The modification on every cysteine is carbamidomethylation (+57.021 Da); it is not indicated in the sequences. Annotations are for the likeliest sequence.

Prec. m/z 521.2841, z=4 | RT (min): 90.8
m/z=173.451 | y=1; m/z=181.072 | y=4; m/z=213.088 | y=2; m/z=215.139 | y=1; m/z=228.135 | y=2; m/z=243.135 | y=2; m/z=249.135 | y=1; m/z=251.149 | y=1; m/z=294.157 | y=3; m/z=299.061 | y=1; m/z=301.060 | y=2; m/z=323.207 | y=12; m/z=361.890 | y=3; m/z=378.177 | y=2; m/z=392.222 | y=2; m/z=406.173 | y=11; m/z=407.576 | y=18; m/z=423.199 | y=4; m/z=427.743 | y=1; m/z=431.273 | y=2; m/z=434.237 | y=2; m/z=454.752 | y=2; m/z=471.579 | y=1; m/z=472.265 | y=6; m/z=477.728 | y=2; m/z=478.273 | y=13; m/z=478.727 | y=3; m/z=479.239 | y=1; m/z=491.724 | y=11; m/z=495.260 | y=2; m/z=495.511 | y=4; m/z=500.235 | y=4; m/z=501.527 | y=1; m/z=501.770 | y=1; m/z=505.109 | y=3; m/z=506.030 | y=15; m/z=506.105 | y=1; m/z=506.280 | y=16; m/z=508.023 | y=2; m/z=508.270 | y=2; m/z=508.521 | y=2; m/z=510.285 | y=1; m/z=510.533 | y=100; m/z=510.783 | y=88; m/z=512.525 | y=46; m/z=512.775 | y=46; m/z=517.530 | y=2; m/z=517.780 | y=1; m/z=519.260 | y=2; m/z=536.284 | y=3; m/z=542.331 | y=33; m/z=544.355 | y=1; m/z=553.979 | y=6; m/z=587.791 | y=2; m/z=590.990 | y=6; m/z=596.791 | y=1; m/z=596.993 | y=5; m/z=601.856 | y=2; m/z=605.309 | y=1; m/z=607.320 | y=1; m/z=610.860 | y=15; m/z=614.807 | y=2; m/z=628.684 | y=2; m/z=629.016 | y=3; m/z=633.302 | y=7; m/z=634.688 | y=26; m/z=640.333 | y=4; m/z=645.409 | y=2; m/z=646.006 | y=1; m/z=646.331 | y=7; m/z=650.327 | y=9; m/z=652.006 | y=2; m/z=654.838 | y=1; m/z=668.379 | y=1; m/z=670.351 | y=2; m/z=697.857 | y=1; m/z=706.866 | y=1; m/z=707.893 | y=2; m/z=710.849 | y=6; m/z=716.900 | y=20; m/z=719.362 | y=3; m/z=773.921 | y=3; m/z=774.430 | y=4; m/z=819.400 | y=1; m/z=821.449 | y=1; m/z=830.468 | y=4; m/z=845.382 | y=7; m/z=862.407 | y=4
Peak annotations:
| m/z | ion |
|---|---|
| 431.273 | y3 +RQK |
| 544.355 | y4 +L |
| 645.409 | y5 +T |
| 323.207 | y5++ |
| 542.331 | y9++ |
| 361.890 | y9+++ |
| 610.860 | y10++ +H |
| 407.576 | y10+++ |
| 668.379 | y11++ +D |
| 716.900 | y12++ +P |
| 478.273 | y12+++ |
| 773.921 | y13++ +N |
| 830.468 | y14++ +I |
| 553.979 | y14+++ |
| 596.993 | y15+++ +E |
| 634.688 | y16+++ +L |
| 181.072 | b1 +[Carbamyl]-H |
| 294.157 | b2 +L |
| 423.199 | b3 +E |
| 536.284 | b4 +I |
| 650.327 | b5 +N |
| 862.407 | b7 +PD |
| 500.235 | b8++ +H |
| 605.309 | b10++ +PI |
| 654.838 | b11++ +V |
| 719.362 | b12++ +E |
| 646.006 | b16+++ |
| 601.856 | y10-H2O++ |
| 707.893 | y12-H2O++ |
| 633.302 | b5-NH3 |
| 845.382 | b7-NH3 |
| 491.724 | b8-NH3++ |
| 596.791 | b10-NH3++ |
| 646.331 | b11-NH3++ |
| 710.849 | b12-NH3++ |
First choice: [Carbamyl]-HLEINPDHPIVETLRQK (fairly high)
Explained intensity: 37% | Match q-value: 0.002 | Taxon: Mus musculus | Residues the ladder does not order: P9-I10, R15-Q16

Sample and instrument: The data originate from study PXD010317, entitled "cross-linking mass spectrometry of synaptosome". The sample comes from Mus musculus. Sample details: run type: fraction series; strain: C57BL/6; material: cerebellum; extract: synaptosome fraction; treatment: DSSO cross-linking; fraction: SCX fraction 18. Enzyme: trypsin. MS instrument: LTQ Orbitrap Elite | fragmentation: CID.